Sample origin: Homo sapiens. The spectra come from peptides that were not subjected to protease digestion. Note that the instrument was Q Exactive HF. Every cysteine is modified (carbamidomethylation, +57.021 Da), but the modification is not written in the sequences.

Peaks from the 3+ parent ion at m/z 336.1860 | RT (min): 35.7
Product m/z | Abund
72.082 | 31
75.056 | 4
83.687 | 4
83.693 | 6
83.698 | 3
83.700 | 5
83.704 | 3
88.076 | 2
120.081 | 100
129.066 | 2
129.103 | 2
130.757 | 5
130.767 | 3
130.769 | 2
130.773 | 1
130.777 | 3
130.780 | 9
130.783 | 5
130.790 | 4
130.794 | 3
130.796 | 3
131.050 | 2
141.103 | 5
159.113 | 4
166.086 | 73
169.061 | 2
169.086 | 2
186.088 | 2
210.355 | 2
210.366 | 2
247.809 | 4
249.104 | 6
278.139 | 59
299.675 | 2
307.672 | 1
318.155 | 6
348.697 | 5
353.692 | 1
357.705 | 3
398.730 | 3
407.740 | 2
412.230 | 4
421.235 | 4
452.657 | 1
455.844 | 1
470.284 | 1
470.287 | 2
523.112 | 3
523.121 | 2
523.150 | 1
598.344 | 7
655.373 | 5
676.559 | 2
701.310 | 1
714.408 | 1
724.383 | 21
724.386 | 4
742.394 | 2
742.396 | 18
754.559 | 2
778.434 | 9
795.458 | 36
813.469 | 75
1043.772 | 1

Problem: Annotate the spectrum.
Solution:
166.086  y1 +F
186.088  b2 +GQ
470.284  b4 +RK
598.344  b6 +GA
299.675  b6^2
742.396  b8 +GS
421.235  b9^2 +V
169.061  b2-NH3
724.386  b8-H2O
412.230  b9-H2O^2
129.066  int GA
72.082  immonium V
120.081  immonium F

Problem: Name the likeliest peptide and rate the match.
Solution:
1. GQRKGAGSVF: firm, 99%

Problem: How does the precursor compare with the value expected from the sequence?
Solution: m/z (calc) = 336.1858; error = +0.6 ppm.